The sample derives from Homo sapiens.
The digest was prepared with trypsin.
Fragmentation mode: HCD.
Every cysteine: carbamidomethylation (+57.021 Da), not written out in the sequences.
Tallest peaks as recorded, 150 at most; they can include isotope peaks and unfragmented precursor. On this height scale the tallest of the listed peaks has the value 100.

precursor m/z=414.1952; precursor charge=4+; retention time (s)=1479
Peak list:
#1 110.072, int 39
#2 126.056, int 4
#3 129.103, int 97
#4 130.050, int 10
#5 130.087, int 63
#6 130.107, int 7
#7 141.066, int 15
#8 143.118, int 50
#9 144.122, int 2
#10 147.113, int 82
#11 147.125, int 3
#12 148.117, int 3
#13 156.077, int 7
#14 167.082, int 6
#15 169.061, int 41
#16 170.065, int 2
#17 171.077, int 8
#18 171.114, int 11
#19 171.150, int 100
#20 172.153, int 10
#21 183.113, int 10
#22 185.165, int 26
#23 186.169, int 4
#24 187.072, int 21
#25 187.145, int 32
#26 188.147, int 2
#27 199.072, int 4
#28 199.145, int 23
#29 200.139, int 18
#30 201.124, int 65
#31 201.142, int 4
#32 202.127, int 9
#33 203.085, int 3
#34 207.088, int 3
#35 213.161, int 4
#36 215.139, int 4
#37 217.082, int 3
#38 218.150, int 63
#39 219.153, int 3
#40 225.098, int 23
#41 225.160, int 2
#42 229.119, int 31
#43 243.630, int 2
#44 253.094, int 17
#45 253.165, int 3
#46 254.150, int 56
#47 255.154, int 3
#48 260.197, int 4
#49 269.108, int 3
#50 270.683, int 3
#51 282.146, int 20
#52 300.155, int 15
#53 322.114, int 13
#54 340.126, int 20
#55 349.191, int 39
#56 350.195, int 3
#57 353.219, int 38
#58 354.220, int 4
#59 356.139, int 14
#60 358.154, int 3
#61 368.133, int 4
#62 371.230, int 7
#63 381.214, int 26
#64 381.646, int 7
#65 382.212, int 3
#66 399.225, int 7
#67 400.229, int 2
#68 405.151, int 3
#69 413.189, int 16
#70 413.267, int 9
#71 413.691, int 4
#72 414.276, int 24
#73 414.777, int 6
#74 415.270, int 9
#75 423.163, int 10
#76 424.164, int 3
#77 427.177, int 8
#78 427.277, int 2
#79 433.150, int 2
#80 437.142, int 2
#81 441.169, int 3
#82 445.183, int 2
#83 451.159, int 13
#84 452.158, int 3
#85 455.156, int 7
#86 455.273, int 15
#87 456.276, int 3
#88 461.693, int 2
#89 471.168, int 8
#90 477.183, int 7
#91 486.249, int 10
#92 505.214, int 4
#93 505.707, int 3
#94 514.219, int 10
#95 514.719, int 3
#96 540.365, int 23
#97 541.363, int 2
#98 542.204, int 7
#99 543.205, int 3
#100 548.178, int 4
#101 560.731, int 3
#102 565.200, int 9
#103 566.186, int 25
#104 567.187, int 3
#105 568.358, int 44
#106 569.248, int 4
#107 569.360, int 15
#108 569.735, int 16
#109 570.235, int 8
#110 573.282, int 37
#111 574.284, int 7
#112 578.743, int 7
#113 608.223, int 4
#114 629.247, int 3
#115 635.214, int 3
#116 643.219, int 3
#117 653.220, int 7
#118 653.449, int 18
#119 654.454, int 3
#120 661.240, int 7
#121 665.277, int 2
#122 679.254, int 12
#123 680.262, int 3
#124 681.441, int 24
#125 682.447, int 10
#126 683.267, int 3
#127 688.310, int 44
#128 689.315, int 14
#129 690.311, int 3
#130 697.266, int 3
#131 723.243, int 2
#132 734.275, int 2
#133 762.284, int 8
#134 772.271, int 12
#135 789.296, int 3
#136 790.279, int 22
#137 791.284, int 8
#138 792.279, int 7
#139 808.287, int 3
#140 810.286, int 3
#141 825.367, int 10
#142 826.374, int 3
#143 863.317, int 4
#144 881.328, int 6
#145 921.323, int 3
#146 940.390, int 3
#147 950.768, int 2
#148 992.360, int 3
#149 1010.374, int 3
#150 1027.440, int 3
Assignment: EGIVVESN[Deamidated]HDSHMAK, probability 0.99
Error: +3.2 ppm
Matched intensity: 47%
Bonds covered: 13 of 14
Protein: Na(+)/H(+) exchange regulatory cofactor NHE-RF3 (PDZK1, Q5T2W1)
Residues: 486-500
Taxon: Homo sapiens
Neutral mass: 1652.752 Da
Fragment assignments: 110.07: Imm-H; 129.10: y1-H2O; 130.09: y1-NH3; 130.11: y1-H2O+i; 147.11: y1; 148.12: y1+i; 169.06: b2-H2O; 170.07: b2-H2O+i; 187.07: b2; 200.14: y2-H2O; 201.12: y2-NH3; 201.14: y2-H2O+i; 202.13: y2-NH3+i; 218.15: y2; 219.15: y2+i; 243.63: y4²⁺; 282.15: b3-H2O; 300.16: b3; 322.11: internal SN[Deamidated]H-H2O; 340.13: internal SN[Deamidated]H; 349.19: y3; 350.20: y3+i; 356.14: internal SHM; 371.23: a4; 381.21: b4-H2O; 399.23: b4; 400.23: b4+i; 427.18: internal SHMA; 455.16: internal SN[Deamidated]HD; 461.69: y8-H2O²⁺; 471.17: internal DSHM; 477.18: internal HDSH; 486.25: y4; 505.21: y9-H2O²⁺; 505.71: y9-NH3²⁺; 514.22: y9²⁺; 514.72: y9²⁺+i; 569.74: y10-H2O²⁺; 570.24: y10-H2O²⁺+i; 573.28: y5; 574.28: y5+i; 578.74: y10²⁺; 688.31: y6; 689.32: y6+i; 825.37: y7; 826.37: y7+i; 940.39: y8